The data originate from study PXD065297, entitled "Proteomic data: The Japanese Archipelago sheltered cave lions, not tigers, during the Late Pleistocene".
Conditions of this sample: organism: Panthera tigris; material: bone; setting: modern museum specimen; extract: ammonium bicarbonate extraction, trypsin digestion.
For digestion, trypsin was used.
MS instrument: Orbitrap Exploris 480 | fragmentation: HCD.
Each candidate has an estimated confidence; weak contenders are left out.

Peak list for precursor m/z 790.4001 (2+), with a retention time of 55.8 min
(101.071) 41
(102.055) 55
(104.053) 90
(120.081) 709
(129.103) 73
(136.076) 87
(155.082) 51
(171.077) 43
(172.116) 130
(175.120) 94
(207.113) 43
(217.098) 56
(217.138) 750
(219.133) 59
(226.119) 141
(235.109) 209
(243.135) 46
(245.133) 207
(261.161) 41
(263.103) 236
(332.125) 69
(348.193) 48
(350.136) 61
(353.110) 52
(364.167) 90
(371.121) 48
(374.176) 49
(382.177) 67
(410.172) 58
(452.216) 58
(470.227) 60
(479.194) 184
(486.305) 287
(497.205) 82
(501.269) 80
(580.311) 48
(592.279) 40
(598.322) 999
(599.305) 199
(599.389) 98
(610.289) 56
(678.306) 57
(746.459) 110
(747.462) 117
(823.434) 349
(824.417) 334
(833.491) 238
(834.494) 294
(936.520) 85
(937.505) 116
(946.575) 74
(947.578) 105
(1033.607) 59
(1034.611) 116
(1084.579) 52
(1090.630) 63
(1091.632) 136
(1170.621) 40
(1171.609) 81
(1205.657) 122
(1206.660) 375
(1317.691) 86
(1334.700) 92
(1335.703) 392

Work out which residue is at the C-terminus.
It is lysine (K).

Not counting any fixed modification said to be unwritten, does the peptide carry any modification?
No modification to report.

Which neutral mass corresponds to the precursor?
The value is 1578.786 Da, the product of (m/z − 1.00728) and 2.

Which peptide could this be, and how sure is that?
FDFSFLPQPPQEK (near certain)

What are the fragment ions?
101.07 imm(Q)
102.06 imm(E)
120.08 imm(F)
129.10 y1-H2O
235.11 a2
263.10 b2
332.13 int. DFS-H2O
348.19 int. SFL
350.14 int. DFS
382.18 a3
410.17 b3
452.22 int. PPQE
479.19 b4-H2O
497.21 b4
501.27 y4
580.31 y5-H2O
598.32 y5
823.43 y7
936.52 y8
1170.62 y10
1317.69 y11